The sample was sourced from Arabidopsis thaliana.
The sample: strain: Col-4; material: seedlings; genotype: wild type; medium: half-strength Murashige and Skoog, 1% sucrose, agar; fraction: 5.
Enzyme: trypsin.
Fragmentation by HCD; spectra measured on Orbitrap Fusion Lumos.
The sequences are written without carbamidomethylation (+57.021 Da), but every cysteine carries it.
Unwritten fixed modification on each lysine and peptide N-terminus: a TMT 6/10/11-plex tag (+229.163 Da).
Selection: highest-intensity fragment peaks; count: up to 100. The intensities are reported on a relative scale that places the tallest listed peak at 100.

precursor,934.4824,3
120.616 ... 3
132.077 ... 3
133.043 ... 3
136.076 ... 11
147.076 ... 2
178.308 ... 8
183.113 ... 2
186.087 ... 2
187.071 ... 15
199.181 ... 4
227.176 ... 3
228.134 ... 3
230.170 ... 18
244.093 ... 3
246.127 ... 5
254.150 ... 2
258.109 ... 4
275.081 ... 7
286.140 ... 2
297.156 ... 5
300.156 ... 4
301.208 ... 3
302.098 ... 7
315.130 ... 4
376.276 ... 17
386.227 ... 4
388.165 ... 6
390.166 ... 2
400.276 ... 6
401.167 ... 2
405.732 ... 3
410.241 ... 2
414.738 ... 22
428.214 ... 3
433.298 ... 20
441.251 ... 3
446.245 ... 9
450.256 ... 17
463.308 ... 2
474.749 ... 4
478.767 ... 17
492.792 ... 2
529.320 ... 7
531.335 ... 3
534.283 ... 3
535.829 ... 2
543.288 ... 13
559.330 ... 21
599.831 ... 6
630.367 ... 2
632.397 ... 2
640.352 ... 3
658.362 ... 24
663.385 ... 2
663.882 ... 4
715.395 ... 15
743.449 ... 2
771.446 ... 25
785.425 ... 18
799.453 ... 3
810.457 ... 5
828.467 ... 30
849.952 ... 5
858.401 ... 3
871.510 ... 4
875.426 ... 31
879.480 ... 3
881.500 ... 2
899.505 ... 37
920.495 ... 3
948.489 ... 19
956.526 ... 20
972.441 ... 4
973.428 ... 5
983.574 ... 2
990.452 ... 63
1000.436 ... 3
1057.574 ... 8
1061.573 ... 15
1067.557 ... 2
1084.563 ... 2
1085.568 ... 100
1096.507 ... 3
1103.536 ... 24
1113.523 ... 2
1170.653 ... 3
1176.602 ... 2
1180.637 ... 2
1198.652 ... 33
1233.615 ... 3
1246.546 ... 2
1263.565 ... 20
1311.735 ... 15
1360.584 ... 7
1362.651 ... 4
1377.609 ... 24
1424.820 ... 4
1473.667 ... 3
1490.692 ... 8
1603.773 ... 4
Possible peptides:
- AVEELGAGEILLNCIDCD[-18.0106]GQGK | 85%
Mods: dehydration on D18
Formula: C113[13C]8H199N29[15N]2O40S2
Theoretical neutral mass: 2800.4141 Da
Precursor error: +4.0 ppm
Cleavages seen: 19 of 21
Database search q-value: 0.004
Neutral mass: 2800.425 Da
Peak labels:
- y_1, 376.276
- y_2, 433.298
- y_5, 715.395
- y_6, 875.426
- y_7, 990.452
- y_8, 1103.536
- y_9, 1263.565
- y_10, 1377.609
- y_11, 1490.692
- y_12, 1603.773
- b_1, 301.208
- b_2, 400.276
- b_3, 529.320
- b_4, 658.362
- b_5, 771.446
- b_6, 828.467
- b_7, 899.505
- b_8, 956.526
- b_9, 1085.568
- b_10, 1198.652
- b_11, 1311.735
- b_12, 1424.820
- y_6-17, 858.401
- y_7-18, 972.441
- y_7-17, 973.428
- y_9-17, 1246.546
- y_10-17, 1360.584
- y_11-17, 1473.667
- b_4-18, 640.352
- b_6-18, 810.457
- b_7-18, 881.500
- b_9-18, 1067.557
- b_10-18, 1180.637
- a_4, 630.367
- a_5, 743.449
- a_7, 871.510
- a_9, 1057.574
- a_10, 1170.653
- int GQ, 186.087
- int GE, 187.071
- int IL-28, 199.181
- int IL, 227.176
- int LN, 228.134
- int AGE, 258.109
- int NC, 275.081
- int ELG, 300.156
- int GAGE, 315.130
- int LNC, 388.165
- imm(C(cam)), 133.043
- whole tag, 230.170